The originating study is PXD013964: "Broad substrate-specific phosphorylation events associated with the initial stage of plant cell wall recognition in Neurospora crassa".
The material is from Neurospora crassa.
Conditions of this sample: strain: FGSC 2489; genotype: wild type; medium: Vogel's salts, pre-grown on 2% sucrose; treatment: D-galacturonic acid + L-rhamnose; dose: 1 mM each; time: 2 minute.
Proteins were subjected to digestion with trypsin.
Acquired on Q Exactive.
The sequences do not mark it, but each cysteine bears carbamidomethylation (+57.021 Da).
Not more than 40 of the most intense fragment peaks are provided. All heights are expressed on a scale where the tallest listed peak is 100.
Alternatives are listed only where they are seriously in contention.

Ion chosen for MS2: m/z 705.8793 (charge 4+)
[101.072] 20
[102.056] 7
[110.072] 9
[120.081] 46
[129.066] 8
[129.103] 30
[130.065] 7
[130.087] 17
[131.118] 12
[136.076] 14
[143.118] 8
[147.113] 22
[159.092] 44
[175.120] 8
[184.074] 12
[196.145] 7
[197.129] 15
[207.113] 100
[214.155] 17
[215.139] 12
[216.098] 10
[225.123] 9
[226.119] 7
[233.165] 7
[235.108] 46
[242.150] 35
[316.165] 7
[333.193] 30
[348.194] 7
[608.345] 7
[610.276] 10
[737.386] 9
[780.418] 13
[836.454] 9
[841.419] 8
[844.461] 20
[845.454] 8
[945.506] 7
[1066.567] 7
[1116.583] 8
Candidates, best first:
- SFIQITSQLDKPFDRVPESVSIWK	90%
PTMs: none
Elemental formula: C130H202N32O38
Monoisotopic mass: 2819.4858 Da
Precursor error: +0.8 ppm
Backbone bonds with an ion: 8 of 23
Protein: Nucleoporin NUP188 (NCU00199, Q7RXM6)
Species: Neurospora crassa
Precursor neutral mass: 2819.488 Da
What each peak is: 101.072 = immonium Q; 102.056 = immonium E; 120.081 = immonium F; 129.103 = y1-18; 130.087 = y1-17; 147.113 = y1; 159.092 = immonium W; 197.129 = int VP; 207.113 = a2; 214.155 = int IQ-28; 215.139 = int IT; 216.098 = int SQ; 235.108 = b2; 242.150 = int IQ; 316.165 = y2-17; 333.193 = y2; 348.194 = b3; 780.418 = y13(2+); 844.461 = y14(2+); 945.506 = y8; 1116.583 = y19(2+)